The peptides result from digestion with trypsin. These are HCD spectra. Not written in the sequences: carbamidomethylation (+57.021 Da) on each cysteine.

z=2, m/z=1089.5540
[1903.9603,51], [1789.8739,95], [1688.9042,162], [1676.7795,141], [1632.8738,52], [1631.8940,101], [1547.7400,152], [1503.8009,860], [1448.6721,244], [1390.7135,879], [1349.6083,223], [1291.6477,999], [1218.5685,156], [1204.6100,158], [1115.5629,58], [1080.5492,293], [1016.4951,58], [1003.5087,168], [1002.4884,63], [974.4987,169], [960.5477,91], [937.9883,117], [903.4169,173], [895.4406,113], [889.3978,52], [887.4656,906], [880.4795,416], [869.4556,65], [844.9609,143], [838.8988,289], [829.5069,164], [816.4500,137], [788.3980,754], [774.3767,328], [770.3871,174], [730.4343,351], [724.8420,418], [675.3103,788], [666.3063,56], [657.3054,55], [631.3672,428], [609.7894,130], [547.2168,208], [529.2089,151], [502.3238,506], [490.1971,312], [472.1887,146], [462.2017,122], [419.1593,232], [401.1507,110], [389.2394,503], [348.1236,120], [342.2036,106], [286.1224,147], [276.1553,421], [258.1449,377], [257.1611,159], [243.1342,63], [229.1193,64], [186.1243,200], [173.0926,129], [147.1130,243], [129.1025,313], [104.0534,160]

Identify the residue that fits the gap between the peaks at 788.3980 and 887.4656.
Subtraction gives 99.0676, which matches the residue mass of valine (V) (99.0684).

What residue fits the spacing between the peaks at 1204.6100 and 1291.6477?
The peaks are 87.0377 apart, matching serine (S) with residue mass 87.0320.

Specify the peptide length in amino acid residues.
The peptide is 20 residues long.

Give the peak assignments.
147.1130 = y(1) +K, 276.1553 = y(2) +E, 389.2394 = y(3) +I, 502.3238 = y(4) +L, 631.3672 = y(5) +E, 730.4343 = y(6) +V, 829.5069 = y(7) +V, 960.5477 = y(8) +M, 1204.6100 = y(10) +DE, 1291.6477 = y(11) +S, 1390.7135 = y(12) +V, 1503.8009 = y(13) +L, 1631.8940 = y(14) +K, 816.4500 = y(14)++, 1688.9042 = y(15) +G, 844.9609 = y(15)++, 880.4795 = y(16)++ +A, 937.9883 = y(17)++ +D, 1003.5087 = y(18)++ +M, 173.0926 = b(2) +AT, 419.1593 = b(4) +MD, 490.1971 = b(5) +A, 547.2168 = b(6) +G, 675.3103 = b(7) +K, 788.3980 = b(8) +L, 887.4656 = b(9) +V, 974.4987 = b(10) +S, 1218.5685 = b(12) +DE, 609.7894 = b(12)++, 1349.6083 = b(13) +M, 1448.6721 = b(14) +V, 724.8420 = b(14)++, 1547.7400 = b(15) +V, 774.3767 = b(15)++, 1676.7795 = b(16) +E, 838.8988 = b(16)++, 1789.8739 = b(17) +L, 895.4406 = b(17)++, 1016.4951 = b(19)++ +IE, 129.1025 = y(1)-H2O, 258.1449 = y(2)-H2O, 286.1224 = b(3)-H2O, 401.1507 = b(4)-H2O, 472.1887 = b(5)-H2O, 529.2089 = b(6)-H2O, 657.3054 = b(7)-H2O, 770.3871 = b(8)-H2O, 869.4556 = b(9)-H2O, 666.3063 = b(13)-H2O++, 462.2017 = a(5), 1080.5492 = precursor-H2O++, 186.1243 = int. GK, 229.1193 = int. VE, 243.1342 = int. EL, 257.1611 = int. AGK, 342.2036 = int. VEL, 348.1236 = int. TMD, 104.0534 = immonium M

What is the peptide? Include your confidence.
ATMDAGKLVSDEMVVELIEK, probability 99%

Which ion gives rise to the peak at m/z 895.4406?
The identity of the m/z 895.4406 peak is b(17)++: the first 17 residues (ATMDAGKLVSDEMVVEL), charge 2+.

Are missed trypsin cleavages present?
1; cleavage was missed after K7.